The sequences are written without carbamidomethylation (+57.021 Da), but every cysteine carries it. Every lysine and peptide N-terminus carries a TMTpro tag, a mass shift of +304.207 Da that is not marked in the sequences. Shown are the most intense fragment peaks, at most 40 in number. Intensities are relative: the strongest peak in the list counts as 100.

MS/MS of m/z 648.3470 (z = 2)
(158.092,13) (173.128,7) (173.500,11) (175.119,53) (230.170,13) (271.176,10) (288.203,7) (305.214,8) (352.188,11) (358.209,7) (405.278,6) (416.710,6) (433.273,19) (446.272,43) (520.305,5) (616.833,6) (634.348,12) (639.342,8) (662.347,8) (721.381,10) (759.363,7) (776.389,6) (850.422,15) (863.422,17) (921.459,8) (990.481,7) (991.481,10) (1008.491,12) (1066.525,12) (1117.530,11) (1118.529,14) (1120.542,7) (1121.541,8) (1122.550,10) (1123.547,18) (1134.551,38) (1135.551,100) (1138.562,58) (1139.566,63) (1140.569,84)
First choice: QSNSEASLR
Certainty: 0.99
Modified residues: only the fixed ones; Chemical formula: C46[13C]7H91N15[15N]2O20; Calculated mass: 1294.6802 Da; Precursor error: -0.6 ppm; Backbone bonds with an ion: 8 of 8; Protein: Programmed cell death 6-interacting protein (Pdcd6ip, Q9QZA2); Protein positions: 646-654; Taxon: Rattus norvegicus; Precursor neutral mass: 1294.679 Da; Order not fixed by the main ion series: none
Annotation: 175.119 -> y(1); 288.203 -> y(2); 446.272 -> y(4); 662.347 -> y(6); 776.389 -> y(7); 863.422 -> y(8); 433.273 -> b(1); 520.305 -> b(2); 634.348 -> b(3); 721.381 -> b(4); 850.422 -> b(5); 921.459 -> b(6); 1008.491 -> b(7); 158.092 -> y(1)-NH3; 271.176 -> y(2)-NH3; 358.209 -> y(3)-NH3; 759.363 -> y(7)-NH3; 990.481 -> b(7)-H2O; 405.278 -> a(1); 639.342 -> parent-H2O++; 305.214 -> whole tag

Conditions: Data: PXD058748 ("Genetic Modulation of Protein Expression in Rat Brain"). This sample is of Rattus norvegicus origin. Experimental condition: material: whole brain. The digest was prepared with trypsin. Setup: Orbitrap Fusion, HCD.